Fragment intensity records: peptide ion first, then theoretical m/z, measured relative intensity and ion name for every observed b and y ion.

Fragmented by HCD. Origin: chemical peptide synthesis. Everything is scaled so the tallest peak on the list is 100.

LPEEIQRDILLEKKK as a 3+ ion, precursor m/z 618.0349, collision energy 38
- mass:147.113 ab:100 label:y1+
- mass:211.144 ab:24 label:b2+
- mass:275.208 ab:62 label:y2+
- mass:340.187 ab:5 label:b3+
- mass:403.303 ab:32 label:y3+
- mass:469.229 ab:11 label:b4+
- mass:491.254 ab:27 label:b8++
- mass:532.345 ab:17 label:y4+
- mass:547.796 ab:23 label:b9++
- mass:571.866 ab:4 label:y9++
- mass:635.896 ab:10 label:y10++
- mass:645.429 ab:16 label:y5+
- mass:692.438 ab:15 label:y11++
- mass:756.959 ab:42 label:y12++
- mass:758.513 ab:8 label:y6+
- mass:821.480 ab:65 label:y13++
- mass:870.007 ab:39 label:y14++
- mass:1094.584 ab:22 label:b9+
- mass:1207.668 ab:18 label:b10+

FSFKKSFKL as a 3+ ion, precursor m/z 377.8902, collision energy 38
- mass:132.102 ab:50 label:y1+
- mass:235.108 ab:49 label:b2+
- mass:260.197 ab:100 label:y2+
- mass:363.203 ab:53 label:b6++
- mass:375.747 ab:8 label:y6++
- mass:407.265 ab:20 label:y3+
- mass:449.281 ab:6 label:y7++
- mass:492.797 ab:3 label:y8++
- mass:494.297 ab:30 label:y4+
- mass:622.392 ab:43 label:y5+
- mass:725.398 ab:7 label:b6+
- mass:750.487 ab:28 label:y6+

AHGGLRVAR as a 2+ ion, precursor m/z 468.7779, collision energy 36
- mass:175.119 ab:98 label:y1+
- mass:209.103 ab:100 label:b2+
- mass:345.224 ab:10 label:y3+
- mass:364.730 ab:18 label:y7++
- mass:433.259 ab:35 label:y8++
- mass:728.453 ab:14 label:y7+

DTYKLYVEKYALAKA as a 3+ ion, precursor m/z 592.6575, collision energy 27
- mass:217.082 ab:48 label:b2+
- mass:218.150 ab:63 label:y2+
- mass:289.187 ab:26 label:y3+
- mass:318.689 ab:19 label:y6++
- mass:380.145 ab:6 label:b3+
- mass:382.737 ab:30 label:y7++
- mass:392.697 ab:5 label:b6++
- mass:402.271 ab:30 label:y4+
- mass:447.258 ab:11 label:y8++
- mass:473.308 ab:61 label:y5+
- mass:496.792 ab:13 label:y9++
- mass:508.240 ab:12 label:b4+
- mass:570.800 ab:7 label:b9++
- mass:578.324 ab:30 label:y10++
- mass:621.324 ab:48 label:b5+
- mass:634.866 ab:36 label:y11++
- mass:636.372 ab:100 label:y6+
- mass:652.332 ab:29 label:b10++
- mass:687.851 ab:39 label:b11++
- mass:698.914 ab:49 label:y12++
- mass:744.393 ab:21 label:b12++
- mass:764.466 ab:29 label:y7+
- mass:779.911 ab:48 label:b13++
- mass:780.445 ab:96 label:y13++
- mass:784.388 ab:84 label:b6+
- mass:843.959 ab:10 label:b14++
- mass:883.456 ab:55 label:b7+
- mass:893.509 ab:22 label:y8+
- mass:992.578 ab:7 label:y9+
- mass:1012.499 ab:43 label:b8+
- mass:1140.594 ab:11 label:b9+

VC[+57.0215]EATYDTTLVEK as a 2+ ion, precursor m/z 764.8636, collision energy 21
- mass:147.113 ab:6 label:y1+
- mass:260.106 ab:100 label:b2+
- mass:276.155 ab:19 label:y2+
- mass:375.224 ab:14 label:y3+
- mass:389.149 ab:43 label:b3+
- mass:460.186 ab:36 label:b4+
- mass:488.308 ab:6 label:y4+
- mass:535.274 ab:1 label:y9++
- mass:561.234 ab:13 label:b5+
- mass:589.356 ab:6 label:y5+
- mass:690.403 ab:11 label:y6+
- mass:715.329 ab:59 label:y12++
- mass:724.297 ab:8 label:b6+
- mass:805.430 ab:34 label:y7+
- mass:839.324 ab:4 label:b7+
- mass:940.372 ab:2 label:b8+
- mass:968.494 ab:52 label:y8+
- mass:1041.419 ab:1 label:b9+
- mass:1069.541 ab:57 label:y9+
- mass:1140.578 ab:51 label:y10+
- mass:1154.503 ab:3 label:b10+
- mass:1253.572 ab:5 label:b11+
- mass:1269.621 ab:88 label:y11+
- mass:1382.614 ab:2 label:b12+
- mass:1429.651 ab:2 label:y12+

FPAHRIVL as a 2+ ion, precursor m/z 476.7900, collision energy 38
- mass:132.102 ab:8 label:y1+
- mass:231.170 ab:3 label:y2+
- mass:245.128 ab:9 label:b2+
- mass:305.166 ab:5 label:b5++
- mass:316.166 ab:1 label:b3+
- mass:319.211 ab:20 label:y5++
- mass:354.729 ab:8 label:y6++
- mass:361.708 ab:1 label:b6++
- mass:403.256 ab:20 label:y7++
- mass:500.355 ab:16 label:y4+
- mass:609.326 ab:4 label:b5+
- mass:637.414 ab:60 label:y5+
- mass:708.452 ab:100 label:y6+
- mass:722.410 ab:1 label:b6+
- mass:805.504 ab:34 label:y7+

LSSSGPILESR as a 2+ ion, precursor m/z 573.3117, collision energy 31
- mass:175.119 ab:54 label:y1+
- mass:201.123 ab:83 label:b2+
- mass:262.151 ab:33 label:y2+
- mass:357.711 ab:63 label:y6++
- mass:386.222 ab:18 label:y7++
- mass:391.194 ab:38 label:y3+
- mass:429.738 ab:8 label:y8++
- mass:473.254 ab:10 label:y9++
- mass:504.278 ab:50 label:y4+
- mass:617.362 ab:17 label:y5+
- mass:642.346 ab:6 label:b7+
- mass:714.414 ab:88 label:y6+
- mass:771.436 ab:73 label:y7+
- mass:858.468 ab:48 label:y8+
- mass:945.500 ab:100 label:y9+
- mass:1032.532 ab:47 label:y10+

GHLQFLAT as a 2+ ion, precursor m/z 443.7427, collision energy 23
- mass:120.066 ab:81 label:y1+
- mass:191.103 ab:50 label:y2+
- mass:195.088 ab:21 label:b2+
- mass:292.153 ab:3 label:b5++
- mass:304.187 ab:2 label:y3+
- mass:308.172 ab:11 label:b3+
- mass:348.695 ab:15 label:b6++
- mass:384.214 ab:8 label:b7++
- mass:436.230 ab:16 label:b4+
- mass:451.255 ab:1 label:y4+
- mass:583.299 ab:67 label:b5+
- mass:696.383 ab:100 label:b6+
- mass:767.420 ab:77 label:b7+

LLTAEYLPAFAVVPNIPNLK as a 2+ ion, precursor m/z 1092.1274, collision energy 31
- mass:227.175 ab:6 label:b2+
- mass:328.223 ab:5 label:b3+
- mass:471.293 ab:38 label:y4+
- mass:528.303 ab:10 label:b5+
- mass:691.366 ab:25 label:b6+
- mass:795.472 ab:83 label:y7+
- mass:804.450 ab:13 label:b7+
- mass:894.541 ab:15 label:y8+
- mass:993.609 ab:7 label:y9+
- mass:1064.646 ab:8 label:y10+
- mass:1211.715 ab:6 label:y11+
- mass:1379.805 ab:100 label:y13+
- mass:1492.889 ab:12 label:y14+

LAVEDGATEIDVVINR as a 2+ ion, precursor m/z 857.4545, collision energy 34
- mass:175.119 ab:27 label:y1+
- mass:185.128 ab:100 label:b2+
- mass:284.197 ab:20 label:b3+
- mass:289.162 ab:21 label:y2+
- mass:402.246 ab:36 label:y3+
- mass:413.239 ab:5 label:b4+
- mass:501.314 ab:37 label:y4+
- mass:528.266 ab:1 label:b5+
- mass:600.383 ab:86 label:y5+
- mass:656.325 ab:1 label:b7+
- mass:715.410 ab:52 label:y6+
- mass:757.373 ab:1 label:b8+
- mass:828.494 ab:54 label:y7+
- mass:957.536 ab:47 label:y8+
- mass:1058.584 ab:89 label:y9+
- mass:1129.621 ab:27 label:y10+
- mass:1186.643 ab:76 label:y11+
- mass:1301.670 ab:62 label:y12+
- mass:1430.712 ab:42 label:y13+
- mass:1529.781 ab:8 label:y14+
- mass:1600.818 ab:1 label:y15+